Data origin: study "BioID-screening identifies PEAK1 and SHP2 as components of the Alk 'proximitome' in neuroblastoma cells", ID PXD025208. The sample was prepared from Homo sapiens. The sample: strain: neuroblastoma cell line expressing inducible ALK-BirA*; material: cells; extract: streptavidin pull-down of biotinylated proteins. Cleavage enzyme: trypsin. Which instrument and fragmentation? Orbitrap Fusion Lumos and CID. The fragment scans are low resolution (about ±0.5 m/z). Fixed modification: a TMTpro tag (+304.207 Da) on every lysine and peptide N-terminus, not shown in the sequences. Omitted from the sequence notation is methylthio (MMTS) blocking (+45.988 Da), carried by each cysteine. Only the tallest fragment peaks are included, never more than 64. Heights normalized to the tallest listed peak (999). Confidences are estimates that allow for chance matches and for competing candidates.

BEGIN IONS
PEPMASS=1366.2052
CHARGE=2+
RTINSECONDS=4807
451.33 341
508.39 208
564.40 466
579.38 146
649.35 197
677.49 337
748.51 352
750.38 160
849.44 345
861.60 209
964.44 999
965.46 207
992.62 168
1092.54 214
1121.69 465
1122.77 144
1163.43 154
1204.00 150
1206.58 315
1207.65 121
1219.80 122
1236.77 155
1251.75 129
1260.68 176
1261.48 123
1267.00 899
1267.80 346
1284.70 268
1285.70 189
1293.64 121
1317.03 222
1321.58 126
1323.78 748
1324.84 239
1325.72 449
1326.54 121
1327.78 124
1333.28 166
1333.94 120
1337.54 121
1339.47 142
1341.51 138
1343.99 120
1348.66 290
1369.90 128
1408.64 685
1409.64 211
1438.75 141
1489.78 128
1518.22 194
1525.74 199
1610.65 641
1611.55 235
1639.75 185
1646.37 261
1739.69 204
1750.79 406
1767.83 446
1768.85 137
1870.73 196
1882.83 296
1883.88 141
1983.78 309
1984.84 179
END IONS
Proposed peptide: QSETVDQNSDSDEMLAILK (high, 99%)
Modified residues: only the fixed ones
Calculated monoisotopic mass: 2730.3879 Da
Error: +2.9 ppm
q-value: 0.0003
Protein: Transcriptional regulator ATRX (ATRX, P46100)
Location: 721-739
Organism: Homo sapiens
Neutral mass: 2730.396 Da
Order taken from the database: Q1-E3
Assigned peaks: 964.44 (b6); 1323.78 (y9); 1408.64 (b10); 1610.65 (b12); 564.40 (y2); 1121.69 (y7); 1767.83 (y13); 748.51 (y4); 849.44 (b5); 451.33 (y1); 677.49 (y3); 1206.58 (b8); 1983.78 (b15); 1882.83 (y14); 1324.84 (y9+i); 1611.55 (b12+i); 1092.54 (b7); 1409.64 (b10+i); 861.60 (y5); 965.46 (b6+i); 1739.69 (b13); 1525.74 (y11); 649.35 (b3); 1870.73 (b14); 1639.75 (y12); 1984.84 (b15+i); 992.62 (y6); 750.38 (b4); 1236.77 (y8); 1122.77 (y7+i); 1883.88 (y14+i); 1438.75 (y10); 1768.85 (y13+i); 1207.65 (b8+i); 1293.64 (b9)